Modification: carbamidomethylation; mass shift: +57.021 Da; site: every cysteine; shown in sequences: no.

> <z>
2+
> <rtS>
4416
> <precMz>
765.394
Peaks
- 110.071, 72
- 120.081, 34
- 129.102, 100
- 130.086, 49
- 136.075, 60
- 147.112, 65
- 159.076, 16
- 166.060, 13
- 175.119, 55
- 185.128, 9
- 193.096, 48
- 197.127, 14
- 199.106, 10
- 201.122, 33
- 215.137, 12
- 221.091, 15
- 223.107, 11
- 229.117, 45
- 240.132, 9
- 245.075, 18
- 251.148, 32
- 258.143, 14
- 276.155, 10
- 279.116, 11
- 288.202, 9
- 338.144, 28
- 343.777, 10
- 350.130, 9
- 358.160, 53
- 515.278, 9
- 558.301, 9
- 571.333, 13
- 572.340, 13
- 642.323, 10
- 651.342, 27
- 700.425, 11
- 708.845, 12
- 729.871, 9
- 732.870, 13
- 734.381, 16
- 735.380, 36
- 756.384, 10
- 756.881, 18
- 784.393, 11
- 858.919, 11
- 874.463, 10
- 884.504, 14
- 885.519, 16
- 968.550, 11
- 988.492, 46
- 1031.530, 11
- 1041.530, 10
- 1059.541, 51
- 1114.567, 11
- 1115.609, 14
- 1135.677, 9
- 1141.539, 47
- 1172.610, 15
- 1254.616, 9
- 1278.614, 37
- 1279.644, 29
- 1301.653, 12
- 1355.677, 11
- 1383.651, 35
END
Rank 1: LDELANAREELEK 0.99
Mods: none | Theoretical neutral mass: 1528.7733 Da | Bond coverage: 9 of 12 | Protein's organism: Mytilus edulis | Neutral mass: 1528.773 Da | Order not fixed by the main ion series: A7-E10
Marked peaks: [(129.102, "y1-H2O"), (130.086, "y1-NH3"), (147.112, "y1"), (201.122, "a2"), (229.117, "b2"), (258.143, "y2-H2O"), (276.155, "y2"), (358.160, "b3"), (642.323, "y11-H2O 2+"), (651.342, "y11 2+"), (708.845, "y12 2+"), (756.384, "parent-H2O 2+"), (756.881, "parent-NH3 2+"), (874.463, "y7"), (988.492, "y8"), (1041.530, "y9-H2O"), (1059.541, "y9"), (1141.539, "b10"), (1172.610, "y10"), (1254.616, "b11"), (1301.653, "y11"), (1355.677, "a12"), (1383.651, "b12")]

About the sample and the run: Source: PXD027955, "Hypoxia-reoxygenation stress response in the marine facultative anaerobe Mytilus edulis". The sample was obtained from Mytilus edulis. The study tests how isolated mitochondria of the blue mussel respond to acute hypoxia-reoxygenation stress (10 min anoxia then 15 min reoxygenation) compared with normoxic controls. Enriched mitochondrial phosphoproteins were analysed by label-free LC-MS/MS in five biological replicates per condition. The sample: material: digestive gland mitochondria; extract: phosphoprotein enrichment; treatment: normoxic control. Cleaved with trypsin. Tandem mass spectra were obtained on Q Exactive.